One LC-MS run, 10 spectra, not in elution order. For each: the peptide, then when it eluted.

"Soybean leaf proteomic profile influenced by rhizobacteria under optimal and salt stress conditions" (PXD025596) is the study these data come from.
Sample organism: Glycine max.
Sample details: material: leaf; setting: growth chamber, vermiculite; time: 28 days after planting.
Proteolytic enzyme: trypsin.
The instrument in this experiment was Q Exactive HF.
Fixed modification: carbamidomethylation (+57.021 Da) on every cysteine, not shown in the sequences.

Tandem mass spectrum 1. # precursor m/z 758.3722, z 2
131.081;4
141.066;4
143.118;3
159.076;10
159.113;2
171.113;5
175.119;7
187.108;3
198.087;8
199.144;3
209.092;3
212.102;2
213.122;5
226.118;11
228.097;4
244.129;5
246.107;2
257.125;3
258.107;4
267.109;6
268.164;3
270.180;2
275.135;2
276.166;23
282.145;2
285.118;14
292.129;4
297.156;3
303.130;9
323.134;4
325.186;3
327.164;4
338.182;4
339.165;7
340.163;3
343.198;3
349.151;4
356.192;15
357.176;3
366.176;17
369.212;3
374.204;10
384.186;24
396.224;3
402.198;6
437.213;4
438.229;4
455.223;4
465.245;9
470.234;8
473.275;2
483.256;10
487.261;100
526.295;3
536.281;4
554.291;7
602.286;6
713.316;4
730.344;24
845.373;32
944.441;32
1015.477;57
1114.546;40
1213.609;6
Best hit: GTGSVVAVDQDPNTR, near certain
Fragment ions:
131.081;4 [a2]
141.066;4 [b2-H2O]
143.118;3 [int VA-CO]
159.076;10 [b2]
159.113;2 [int SV-CO]
171.113;5 [int VA]
175.119;7 [y1]
187.108;3 [int SV]
198.087;8 [b3-H2O]
199.144;3 [int VV]
209.092;3 [unassigned]
212.102;2 [int PN]
213.122;5 [unassigned]
226.118;11 [int GSV-H2O]
228.097;4 [int TGS-H2O]
244.129;5 [int GSV]
246.107;2 [int TGS]
257.125;3 [unassigned]
258.107;4 [unassigned]
267.109;6 [unassigned]
268.164;3 [unassigned]
270.180;2 [int VVA]
275.135;2 [a4]
276.166;23 [y2]
282.145;2 [unassigned]
285.118;14 [b4-H2O]
292.129;4 [unassigned]
297.156;3 [unassigned]
303.130;9 [b4]
323.134;4 [unassigned]
325.186;3 [unassigned]
327.164;4 [unassigned]
338.182;4 [unassigned]
339.165;7 [unassigned]
340.163;3 [unassigned]
343.198;3 [int GSVV]
349.151;4 [unassigned]
356.192;15 [unassigned]
357.176;3 [unassigned]
366.176;17 [unassigned]
369.212;3 [unassigned]
374.204;10 [a5]
384.186;24 [b5-H2O]
396.224;3 [unassigned]
402.198;6 [b5]
437.213;4 [unassigned]
438.229;4 [unassigned]
455.223;4 [unassigned]
465.245;9 [unassigned]
470.234;8 [y4-NH3]
473.275;2 [unassigned]
483.256;10 [b6-H2O]
487.261;100 [y4]
526.295;3 [unassigned]
536.281;4 [unassigned]
554.291;7 [b7-H2O]
602.286;6 [y5]
713.316;4 [y6-NH3]
730.344;24 [y6]
845.373;32 [y7]
944.441;32 [y8]
1015.477;57 [y9]
1114.546;40 [y10]
1213.609;6 [y11]
Eluted at 53.9 min

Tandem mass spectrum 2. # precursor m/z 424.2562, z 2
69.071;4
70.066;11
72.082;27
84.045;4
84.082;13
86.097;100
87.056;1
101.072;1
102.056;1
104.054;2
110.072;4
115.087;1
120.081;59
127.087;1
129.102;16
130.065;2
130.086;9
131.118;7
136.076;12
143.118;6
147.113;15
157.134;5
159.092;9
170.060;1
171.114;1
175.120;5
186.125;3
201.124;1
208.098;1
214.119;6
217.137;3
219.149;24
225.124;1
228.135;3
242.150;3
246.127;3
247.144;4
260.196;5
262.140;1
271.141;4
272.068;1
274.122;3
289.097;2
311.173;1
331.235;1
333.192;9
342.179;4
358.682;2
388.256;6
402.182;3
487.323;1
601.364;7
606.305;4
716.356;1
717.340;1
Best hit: FVNVGALK, near certain
Fragment ions:
69.071;4 [unassigned]
70.066;11 [unassigned]
72.082;27 [imm V]
84.045;4 [unassigned]
84.082;13 [imm K-NH3]
86.097;100 [imm L/I]
87.056;1 [imm N]
101.072;1 [unassigned]
102.056;1 [unassigned]
104.054;2 [unassigned]
110.072;4 [unassigned]
115.087;1 [unassigned]
120.081;59 [imm F]
127.087;1 [unassigned]
129.102;16 [y1-H2O]
130.065;2 [unassigned]
130.086;9 [y1-NH3]
131.118;7 [unassigned]
136.076;12 [unassigned]
143.118;6 [unassigned]
147.113;15 [y1]
157.134;5 [unassigned]
159.092;9 [unassigned]
170.060;1 [unassigned]
171.114;1 [unassigned]
175.120;5 [unassigned]
186.125;3 [int VN-CO]
201.124;1 [unassigned]
208.098;1 [unassigned]
214.119;6 [int VN]
217.137;3 [unassigned]
219.149;24 [a2]
225.124;1 [unassigned]
228.135;3 [int VGA]
242.150;3 [int GAL]
246.127;3 [unassigned]
247.144;4 [b2]
260.196;5 [y2]
262.140;1 [unassigned]
271.141;4 [int NVG]
272.068;1 [unassigned]
274.122;3 [unassigned]
289.097;2 [unassigned]
311.173;1 [unassigned]
331.235;1 [y3]
333.192;9 [a3]
342.179;4 [int NVGA]
358.682;2 [unassigned]
388.256;6 [y4]
402.182;3 [unassigned]
487.323;1 [y5]
601.364;7 [y6]
606.305;4 [unassigned]
716.356;1 [unassigned]
717.340;1 [unassigned]
Eluted at 72.1 min

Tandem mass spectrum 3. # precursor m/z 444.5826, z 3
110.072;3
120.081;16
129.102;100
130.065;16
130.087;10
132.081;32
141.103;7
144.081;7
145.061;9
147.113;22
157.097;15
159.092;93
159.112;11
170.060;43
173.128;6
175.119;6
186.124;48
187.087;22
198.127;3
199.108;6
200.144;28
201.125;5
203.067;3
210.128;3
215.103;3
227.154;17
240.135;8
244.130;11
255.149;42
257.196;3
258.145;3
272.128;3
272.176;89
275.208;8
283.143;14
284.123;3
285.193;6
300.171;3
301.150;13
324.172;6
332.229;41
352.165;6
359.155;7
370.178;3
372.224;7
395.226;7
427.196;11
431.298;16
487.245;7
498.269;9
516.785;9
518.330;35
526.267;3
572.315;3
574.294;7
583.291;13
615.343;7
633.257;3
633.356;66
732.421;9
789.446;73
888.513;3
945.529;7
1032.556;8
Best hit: WISGVGVDSVGKK, near certain
Fragment ions:
110.072;3 [unassigned]
120.081;16 [unassigned]
129.102;100 [y1-H2O]
130.065;16 [unassigned]
130.087;10 [y1-NH3]
132.081;32 [unassigned]
141.103;7 [unassigned]
144.081;7 [unassigned]
145.061;9 [int SG]
147.113;22 [y1]
157.097;15 [int GV]
159.092;93 [imm W]
159.112;11 [unassigned]
170.060;43 [unassigned]
173.128;6 [int IS-CO]
175.119;6 [unassigned]
186.124;48 [int GK]
187.087;22 [unassigned]
198.127;3 [unassigned]
199.108;6 [unassigned]
200.144;28 [unassigned]
201.125;5 [int IS]
203.067;3 [int DS]
210.128;3 [unassigned]
215.103;3 [int VD]
227.154;17 [unassigned]
240.135;8 [int ISG-H2O]
244.130;11 [int SGV]
255.149;42 [unassigned]
257.196;3 [y2-H2O]
258.145;3 [int ISG]
272.128;3 [unassigned]
272.176;89 [a2]
275.208;8 [y2]
283.143;14 [unassigned]
284.123;3 [unassigned]
285.193;6 [int VGK]
300.171;3 [b2]
301.150;13 [int SGVG]
324.172;6 [unassigned]
332.229;41 [y3]
352.165;6 [unassigned]
359.155;7 [int GVDS]
370.178;3 [unassigned]
372.224;7 [int SVGK]
395.226;7 [y8 2+]
427.196;11 [unassigned]
431.298;16 [y4]
487.245;7 [unassigned]
498.269;9 [unassigned]
516.785;9 [y11 2+]
518.330;35 [y5]
526.267;3 [unassigned]
572.315;3 [unassigned]
574.294;7 [unassigned]
583.291;13 [unassigned]
615.343;7 [y6-H2O]
633.257;3 [unassigned]
633.356;66 [y6]
732.421;9 [y7]
789.446;73 [y8]
888.513;3 [y9]
945.529;7 [y10]
1032.556;8 [y11]
Eluted at 71.7 min

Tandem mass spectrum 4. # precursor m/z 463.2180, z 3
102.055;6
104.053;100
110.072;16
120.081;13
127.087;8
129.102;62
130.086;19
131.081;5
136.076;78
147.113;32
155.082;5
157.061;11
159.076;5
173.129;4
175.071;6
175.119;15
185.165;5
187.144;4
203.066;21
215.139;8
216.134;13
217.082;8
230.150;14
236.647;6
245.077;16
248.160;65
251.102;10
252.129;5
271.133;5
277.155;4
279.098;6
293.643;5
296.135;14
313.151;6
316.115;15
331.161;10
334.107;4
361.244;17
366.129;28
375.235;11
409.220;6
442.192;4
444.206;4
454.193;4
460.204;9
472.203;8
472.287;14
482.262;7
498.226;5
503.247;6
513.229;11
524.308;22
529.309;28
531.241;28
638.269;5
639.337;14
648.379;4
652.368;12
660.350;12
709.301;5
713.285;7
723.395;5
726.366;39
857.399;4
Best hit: SKDEAMSDYITK, near certain
Fragment ions:
102.055;6 [imm E]
104.053;100 [imm M]
110.072;16 [unassigned]
120.081;13 [unassigned]
127.087;8 [unassigned]
129.102;62 [y1-H2O]
130.086;19 [y1-NH3]
131.081;5 [unassigned]
136.076;78 [imm Y]
147.113;32 [y1]
155.082;5 [unassigned]
157.061;11 [unassigned]
159.076;5 [unassigned]
173.129;4 [unassigned]
175.071;6 [int SD-CO]
175.119;15 [unassigned]
185.165;5 [unassigned]
187.144;4 [int IT-CO]
203.066;21 [int SD]
215.139;8 [int IT]
216.134;13 [b2]
217.082;8 [int DE-CO]
230.150;14 [y2-H2O]
236.647;6 [unassigned]
245.077;16 [int DE]
248.160;65 [y2]
251.102;10 [int DY-CO]
252.129;5 [unassigned]
271.133;5 [unassigned]
277.155;4 [int YI]
279.098;6 [int DY]
293.643;5 [unassigned]
296.135;14 [unassigned]
313.151;6 [b3-H2O]
316.115;15 [int DEA]
331.161;10 [b3]
334.107;4 [int MSD]
361.244;17 [y3]
366.129;28 [int SDY]
375.235;11 [unassigned]
409.220;6 [unassigned]
442.192;4 [b4-H2O]
444.206;4 [int KDEA]
454.193;4 [unassigned]
460.204;9 [b4]
472.203;8 [unassigned]
472.287;14 [unassigned]
482.262;7 [unassigned]
498.226;5 [unassigned]
503.247;6 [a5]
513.229;11 [b5-H2O]
524.308;22 [y4]
529.309;28 [unassigned]
531.241;28 [b5]
638.269;5 [unassigned]
639.337;14 [y5]
648.379;4 [unassigned]
652.368;12 [unassigned]
660.350;12 [unassigned]
709.301;5 [unassigned]
713.285;7 [unassigned]
723.395;5 [unassigned]
726.366;39 [y6]
857.399;4 [y7]
Probably co-isolated: SAHICSAMGPSIR, 3+, precursor 462.89. Ions: b2 159.076, y1 175.119, b3 296.135, y3 375.235, b4 409.220, y4 472.287, y5 529.309, y6 660.350
Eluted at 60.3 min

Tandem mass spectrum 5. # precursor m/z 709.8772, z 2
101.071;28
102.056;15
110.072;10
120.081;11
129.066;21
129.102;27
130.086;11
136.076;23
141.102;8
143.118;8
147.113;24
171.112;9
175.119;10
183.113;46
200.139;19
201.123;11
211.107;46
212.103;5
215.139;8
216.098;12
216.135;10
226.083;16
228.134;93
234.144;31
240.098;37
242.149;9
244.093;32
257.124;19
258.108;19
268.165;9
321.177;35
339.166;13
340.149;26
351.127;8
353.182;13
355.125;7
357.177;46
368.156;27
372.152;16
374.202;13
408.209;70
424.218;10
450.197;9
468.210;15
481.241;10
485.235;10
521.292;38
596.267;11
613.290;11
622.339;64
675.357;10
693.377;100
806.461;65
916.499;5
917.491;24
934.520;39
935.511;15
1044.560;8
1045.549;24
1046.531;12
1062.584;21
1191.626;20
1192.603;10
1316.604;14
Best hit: LNEQQLATLSSSK, near certain
Fragment ions:
101.071;28 [imm Q]
102.056;15 [imm E]
110.072;10 [unassigned]
120.081;11 [unassigned]
129.066;21 [unassigned]
129.102;27 [y1-H2O]
130.086;11 [y1-NH3]
136.076;23 [unassigned]
141.102;8 [unassigned]
143.118;8 [unassigned]
147.113;24 [y1]
171.112;9 [unassigned]
175.119;10 [unassigned]
183.113;46 [int LS-H2O]
200.139;19 [a2]
201.123;11 [int LS]
211.107;46 [b2-NH3]
212.103;5 [unassigned]
215.139;8 [int TL]
216.098;12 [int NE-CO]
216.135;10 [y2-H2O]
226.083;16 [int NE-H2O]
228.134;93 [b2]
234.144;31 [y2]
240.098;37 [int EQ-H2O]
242.149;9 [int QL]
244.093;32 [int NE]
257.124;19 [int QQ]
258.108;19 [int EQ]
268.165;9 [unassigned]
321.177;35 [y3]
339.166;13 [b3-H2O]
340.149;26 [b3-NH3]
351.127;8 [unassigned]
353.182;13 [unassigned]
355.125;7 [unassigned]
357.177;46 [b3]
368.156;27 [unassigned]
372.152;16 [int NEQ]
374.202;13 [unassigned]
408.209;70 [y4]
424.218;10 [unassigned]
450.197;9 [unassigned]
468.210;15 [b4-NH3]
481.241;10 [unassigned]
485.235;10 [b4]
521.292;38 [y5]
596.267;11 [b5-NH3]
613.290;11 [b5]
622.339;64 [y6]
675.357;10 [unassigned]
693.377;100 [y7]
806.461;65 [y8]
916.499;5 [unassigned]
917.491;24 [y9-NH3]
934.520;39 [y9]
935.511;15 [unassigned]
1044.560;8 [y10-H2O]
1045.549;24 [y10-NH3]
1046.531;12 [unassigned]
1062.584;21 [y10]
1191.626;20 [y11]
1192.603;10 [unassigned]
1316.604;14 [unassigned]
Eluted at 75.1 min

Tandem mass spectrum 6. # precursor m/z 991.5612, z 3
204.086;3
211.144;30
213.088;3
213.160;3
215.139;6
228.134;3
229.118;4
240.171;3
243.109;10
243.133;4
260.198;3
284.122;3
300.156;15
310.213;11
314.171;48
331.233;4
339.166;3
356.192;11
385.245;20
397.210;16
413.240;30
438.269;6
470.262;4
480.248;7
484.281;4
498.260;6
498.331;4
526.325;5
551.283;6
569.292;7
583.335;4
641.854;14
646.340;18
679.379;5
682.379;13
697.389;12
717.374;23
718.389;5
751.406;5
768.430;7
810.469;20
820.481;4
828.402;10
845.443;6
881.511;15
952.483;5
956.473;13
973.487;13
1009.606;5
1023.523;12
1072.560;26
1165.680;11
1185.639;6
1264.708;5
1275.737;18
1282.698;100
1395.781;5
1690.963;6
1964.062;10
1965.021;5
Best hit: IAEVIGNALKPGIETALPIVQQAGEEALK, near certain
Fragment ions:
204.086;3 [unassigned]
211.144;30 [int LP]
213.088;3 [unassigned]
213.160;3 [int VI]
215.139;6 [int IE-CO]
228.134;3 [int VQ]
229.118;4 [int EV]
240.171;3 [unassigned]
243.109;10 [int GNA]
243.133;4 [int IE]
260.198;3 [y2]
284.122;3 [unassigned]
300.156;15 [int AEV]
310.213;11 [int PIV]
314.171;48 [b3]
331.233;4 [y3]
339.166;3 [unassigned]
356.192;11 [int VQQ]
385.245;20 [a4]
397.210;16 [int PGIE]
413.240;30 [b4]
438.269;6 [int PIVQ]
470.262;4 [unassigned]
480.248;7 [unassigned]
484.281;4 [unassigned]
498.260;6 [unassigned]
498.331;4 [a5]
526.325;5 [b5]
551.283;6 [unassigned]
569.292;7 [int PGIETA]
583.335;4 [b6]
641.854;14 [y12 2+]
646.340;18 [y6]
679.379;5 [b7-H2O]
682.379;13 [unassigned]
697.389;12 [b7]
717.374;23 [y7]
718.389;5 [unassigned]
751.406;5 [b8-NH3]
768.430;7 [b8]
810.469;20 [unassigned]
820.481;4 [unassigned]
828.402;10 [y8-NH3]
845.443;6 [y8]
881.511;15 [b9]
952.483;5 [unassigned]
956.473;13 [y9-NH3]
973.487;13 [y9]
1009.606;5 [b10]
1023.523;12 [unassigned]
1072.560;26 [y10]
1165.680;11 [unassigned]
1185.639;6 [y11]
1264.708;5 [y12-H2O]
1275.737;18 [unassigned]
1282.698;100 [y12]
1395.781;5 [y13]
1690.963;6 [b17]
1964.062;10 [y19]
1965.021;5 [unassigned]
Eluted at 125.1 min

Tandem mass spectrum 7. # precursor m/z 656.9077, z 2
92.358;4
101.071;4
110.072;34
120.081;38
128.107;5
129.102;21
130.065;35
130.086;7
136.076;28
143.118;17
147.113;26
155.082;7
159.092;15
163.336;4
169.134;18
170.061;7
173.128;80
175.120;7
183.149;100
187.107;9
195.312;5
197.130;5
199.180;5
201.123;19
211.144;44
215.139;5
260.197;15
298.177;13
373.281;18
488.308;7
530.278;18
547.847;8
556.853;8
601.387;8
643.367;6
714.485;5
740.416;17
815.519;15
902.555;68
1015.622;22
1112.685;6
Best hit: SLPLSTLIDILK, very likely; or SLPLSTIIDILK, long shot
These differ only by I and L, which have the same mass.
Fragment ions (first sequence):
92.358;4 [unassigned]
101.071;4 [unassigned]
110.072;34 [unassigned]
120.081;38 [unassigned]
128.107;5 [unassigned]
129.102;21 [y1-H2O]
130.065;35 [unassigned]
130.086;7 [y1-NH3]
136.076;28 [unassigned]
143.118;17 [unassigned]
147.113;26 [y1]
155.082;7 [unassigned]
159.092;15 [unassigned]
163.336;4 [unassigned]
169.134;18 [unassigned]
170.061;7 [unassigned]
173.128;80 [a2]
175.120;7 [unassigned]
183.149;100 [int LP-CO]
187.107;9 [unassigned]
195.312;5 [unassigned]
197.130;5 [int TL-H2O]
199.180;5 [unassigned]
201.123;19 [b2]
211.144;44 [int LP]
215.139;5 [int TL]
260.197;15 [y2]
298.177;13 [b3]
373.281;18 [y3]
488.308;7 [y4]
530.278;18 [unassigned]
547.847;8 [y10-H2O 2+]
556.853;8 [y10 2+]
601.387;8 [y5]
643.367;6 [unassigned]
714.485;5 [y6]
740.416;17 [unassigned]
815.519;15 [y7]
902.555;68 [y8]
1015.622;22 [y9]
1112.685;6 [y10]
Eluted at 140.7 min

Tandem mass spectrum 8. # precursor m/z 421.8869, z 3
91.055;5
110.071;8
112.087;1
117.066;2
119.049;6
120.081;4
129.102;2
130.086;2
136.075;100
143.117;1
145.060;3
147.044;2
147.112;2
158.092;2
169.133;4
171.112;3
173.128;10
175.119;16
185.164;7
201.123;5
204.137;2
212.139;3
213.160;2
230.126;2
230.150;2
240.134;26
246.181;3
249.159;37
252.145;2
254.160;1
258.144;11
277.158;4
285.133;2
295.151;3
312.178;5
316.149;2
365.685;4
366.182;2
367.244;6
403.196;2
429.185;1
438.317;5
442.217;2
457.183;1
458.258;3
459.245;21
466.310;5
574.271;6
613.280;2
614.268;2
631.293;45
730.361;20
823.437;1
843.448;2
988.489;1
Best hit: YIGSLVGDFHR, near certain
Fragment ions:
91.055;5 [unassigned]
110.071;8 [imm H]
112.087;1 [imm R-NH3]
117.066;2 [int GS-CO]
119.049;6 [unassigned]
120.081;4 [imm F]
129.102;2 [unassigned]
130.086;2 [unassigned]
136.075;100 [imm Y]
143.117;1 [int IG-CO]
145.060;3 [int GS]
147.044;2 [unassigned]
147.112;2 [unassigned]
158.092;2 [y1-NH3]
169.133;4 [unassigned]
171.112;3 [int IG]
173.128;10 [int SL-CO]
175.119;16 [y1]
185.164;7 [int LV-CO]
201.123;5 [int SL]
204.137;2 [unassigned]
212.139;3 [unassigned]
213.160;2 [int LV]
230.126;2 [y3 2+]
230.150;2 [unassigned]
240.134;26 [int IGS-H2O]
246.181;3 [unassigned]
249.159;37 [a2]
252.145;2 [unassigned]
254.160;1 [unassigned]
258.144;11 [int IGS]
277.158;4 [unassigned]
285.133;2 [int FH]
295.151;3 [y2-NH3]
312.178;5 [y2]
316.149;2 [y5 2+]
365.685;4 [y6 2+]
366.182;2 [unassigned]
367.244;6 [unassigned]
403.196;2 [b4-H2O]
429.185;1 [unassigned]
438.317;5 [unassigned]
442.217;2 [y3-NH3]
457.183;1 [int GDFH]
458.258;3 [unassigned]
459.245;21 [y3]
466.310;5 [unassigned]
574.271;6 [y4]
613.280;2 [y5-H2O]
614.268;2 [y5-NH3]
631.293;45 [y5]
730.361;20 [y6]
823.437;1 [unassigned]
843.448;2 [y7]
988.489;1 [unassigned]
Eluted at 87.2 min

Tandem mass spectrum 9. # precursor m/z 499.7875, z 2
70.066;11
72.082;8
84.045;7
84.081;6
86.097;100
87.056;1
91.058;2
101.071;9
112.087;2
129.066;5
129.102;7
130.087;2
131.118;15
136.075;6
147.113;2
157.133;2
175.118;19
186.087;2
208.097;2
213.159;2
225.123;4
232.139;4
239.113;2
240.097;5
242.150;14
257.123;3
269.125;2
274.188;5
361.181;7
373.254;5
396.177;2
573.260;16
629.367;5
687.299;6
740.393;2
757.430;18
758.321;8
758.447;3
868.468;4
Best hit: IQQQQVVR, very likely
Fragment ions:
70.066;11 [unassigned]
72.082;8 [imm V]
84.045;7 [imm Q-NH3]
84.081;6 [unassigned]
86.097;100 [imm L/I]
87.056;1 [unassigned]
91.058;2 [unassigned]
101.071;9 [imm Q]
112.087;2 [imm R-NH3]
129.066;5 [unassigned]
129.102;7 [unassigned]
130.087;2 [unassigned]
131.118;15 [unassigned]
136.075;6 [unassigned]
147.113;2 [unassigned]
157.133;2 [unassigned]
175.118;19 [y1]
186.087;2 [unassigned]
208.097;2 [unassigned]
213.159;2 [unassigned]
225.123;4 [b2-NH3]
232.139;4 [unassigned]
239.113;2 [unassigned]
240.097;5 [unassigned]
242.150;14 [b2]
257.123;3 [int QQ]
269.125;2 [unassigned]
274.188;5 [y2]
361.181;7 [unassigned]
373.254;5 [y3]
396.177;2 [unassigned]
573.260;16 [unassigned]
629.367;5 [y5]
687.299;6 [unassigned]
740.393;2 [unassigned]
757.430;18 [y6]
758.321;8 [unassigned]
758.447;3 [unassigned]
868.468;4 [y7-NH3]
Eluted at 39.5 min

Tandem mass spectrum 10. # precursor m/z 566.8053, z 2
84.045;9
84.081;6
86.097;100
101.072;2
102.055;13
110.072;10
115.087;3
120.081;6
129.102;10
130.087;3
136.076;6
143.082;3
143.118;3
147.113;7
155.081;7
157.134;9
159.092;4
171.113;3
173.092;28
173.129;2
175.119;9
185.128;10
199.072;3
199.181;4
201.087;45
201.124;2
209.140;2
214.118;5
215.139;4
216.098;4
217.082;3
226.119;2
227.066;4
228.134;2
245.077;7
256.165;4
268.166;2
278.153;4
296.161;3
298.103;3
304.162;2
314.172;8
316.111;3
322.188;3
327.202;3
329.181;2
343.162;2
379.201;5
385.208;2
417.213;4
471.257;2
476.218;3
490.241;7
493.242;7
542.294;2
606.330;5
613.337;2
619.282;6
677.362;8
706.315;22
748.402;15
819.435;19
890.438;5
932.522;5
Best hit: AEIAAALNTMK, near certain
Fragment ions:
84.045;9 [imm E-H2O]
84.081;6 [imm K-NH3]
86.097;100 [imm L/I]
101.072;2 [unassigned]
102.055;13 [imm E]
110.072;10 [unassigned]
115.087;3 [int AA-CO]
120.081;6 [unassigned]
129.102;10 [y1-H2O]
130.087;3 [y1-NH3]
136.076;6 [unassigned]
143.082;3 [int AA]
143.118;3 [unassigned]
147.113;7 [y1]
155.081;7 [unassigned]
157.134;9 [int IA-CO]
159.092;4 [unassigned]
171.113;3 [unassigned]
173.092;28 [a2]
173.129;2 [unassigned]
175.119;9 [unassigned]
185.128;10 [int IA]
199.072;3 [unassigned]
199.181;4 [unassigned]
201.087;45 [b2]
201.124;2 [unassigned]
209.140;2 [unassigned]
214.118;5 [int AAA]
215.139;4 [unassigned]
216.098;4 [int NT]
217.082;3 [unassigned]
226.119;2 [unassigned]
227.066;4 [unassigned]
228.134;2 [int LN]
245.077;7 [unassigned]
256.165;4 [int IAA]
268.166;2 [unassigned]
278.153;4 [y2]
296.161;3 [b3-H2O]
298.103;3 [unassigned]
304.162;2 [unassigned]
314.172;8 [b3]
316.111;3 [unassigned]
322.188;3 [unassigned]
327.202;3 [int IAAA]
329.181;2 [int LNT]
343.162;2 [unassigned]
379.201;5 [y3]
385.208;2 [b4]
417.213;4 [unassigned]
471.257;2 [unassigned]
476.218;3 [y4-NH3]
490.241;7 [unassigned]
493.242;7 [y4]
542.294;2 [unassigned]
606.330;5 [y5]
613.337;2 [unassigned]
619.282;6 [unassigned]
677.362;8 [y6]
706.315;22 [unassigned]
748.402;15 [y7]
819.435;19 [y8]
890.438;5 [unassigned]
932.522;5 [y9]
Eluted at 80.2 min